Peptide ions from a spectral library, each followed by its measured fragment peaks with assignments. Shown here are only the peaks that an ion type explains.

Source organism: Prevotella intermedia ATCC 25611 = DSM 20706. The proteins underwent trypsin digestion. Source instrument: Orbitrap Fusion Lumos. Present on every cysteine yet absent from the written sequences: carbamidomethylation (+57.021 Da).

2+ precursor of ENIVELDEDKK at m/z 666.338
	102.055/8.3 <a1>
	129.102/33.8 <y1-H2O>
	130.086/8.4 <y1-NH3>
	147.113/15.3 <y1>
	185.165/6.2 <IV-CO internal>
	200.139/5.7 <NI-CO internal>
	201.124/5.5 <VE-CO internal>
	213.160/5.4 <IV internal>
	216.098/5.1 <a2>
	226.082/32.8 <b2-H2O>
	227.066/5.6 <b2-NH3>
	228.134/5.9 <NI internal>
	229.118/12.8 <VE internal>
	244.093/100.0 <b2>
	244.129/7.1 <DK internal>
	245.076/5.9 <DE internal>
	257.197/4.8 <y2-H2O>
	275.208/28.1 <y2>
	329.182/7.5 <a3>
	339.166/28.5 <b3-H2O>
	342.203/3.4 <IVE internal>
	357.177/29.8 <b3>
	390.235/10.7 <y3>
	438.234/10.2 <b4-H2O>
	473.187/4.0 <LDED internal>
	488.253/7.7 <y8++>
	519.278/13.6 <y4>
	544.797/3.6 <y9++>
	634.305/18.5 <y5>
	657.331/9.9 <precursor-H2O++>
	747.388/37.1 <y6>
	858.418/20.6 <y7-H2O>
	876.429/73.2 <y7>
	957.486/5.5 <y8-H2O>
	975.497/80.4 <y8>
	1088.581/15.6 <y9>
Confidence in the match: 0.99